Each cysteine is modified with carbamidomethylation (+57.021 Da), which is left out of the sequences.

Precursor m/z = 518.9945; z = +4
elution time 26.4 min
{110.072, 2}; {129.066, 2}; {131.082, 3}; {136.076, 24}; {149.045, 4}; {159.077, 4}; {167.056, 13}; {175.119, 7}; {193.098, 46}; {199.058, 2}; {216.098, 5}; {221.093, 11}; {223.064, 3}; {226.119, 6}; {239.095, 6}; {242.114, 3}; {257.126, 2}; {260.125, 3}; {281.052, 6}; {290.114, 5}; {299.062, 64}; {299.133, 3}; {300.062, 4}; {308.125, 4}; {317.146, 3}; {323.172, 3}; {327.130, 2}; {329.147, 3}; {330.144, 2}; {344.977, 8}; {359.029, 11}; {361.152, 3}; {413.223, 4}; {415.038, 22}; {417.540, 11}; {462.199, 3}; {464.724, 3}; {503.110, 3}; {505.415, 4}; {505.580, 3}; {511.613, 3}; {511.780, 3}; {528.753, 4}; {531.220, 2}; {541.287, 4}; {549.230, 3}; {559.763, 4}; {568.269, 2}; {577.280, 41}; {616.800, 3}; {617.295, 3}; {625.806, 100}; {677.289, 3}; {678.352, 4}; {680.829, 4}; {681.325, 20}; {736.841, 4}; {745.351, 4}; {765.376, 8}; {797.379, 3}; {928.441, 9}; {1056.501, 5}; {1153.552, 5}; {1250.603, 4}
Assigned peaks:
175.119  y1
413.223  y3
541.287  y4
765.376  y6
928.441  y7
464.724  y7(2+)
1056.501  y8
528.753  y8(2+)
1153.552  y9
577.280  y9(2+)
1250.603  y10
625.806  y10(2+)
417.540  y10(3+)
797.379  y13(2+)
221.093  b2
308.125  b3
568.269  y9-18(2+)
616.800  y10-18(2+)
617.295  y10-17(2+)
680.829  y11-18(2+)
681.325  y11-17(2+)
745.351  y12-17(2+)
290.114  b3-18
361.152  b4-18
462.199  b5-18
549.230  b6-18
677.289  b7-18
193.098  a2
131.082  internal SA-28
159.077  internal SA
216.098  internal SQ
226.119  internal QP
242.114  internal SAT-18
257.126  internal QQ
260.125  internal SAT
299.133  internal TSQ-18
317.146  internal TSQ
323.172  internal QPP
110.072  imm. H
136.076  imm. Y
Assignment: GYSATSQQPPQYSHQTHR 99%
PTMs: none | Elemental formula: C88H129N29O30 | Theoretical neutral mass: 2071.9460 Da | Cleavages seen: 11 of 17 | Taxon: Homo sapiens | Precursor neutral mass: 2071.949 Da

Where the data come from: The sample was obtained from Homo sapiens. Note that fragmentation was by HCD.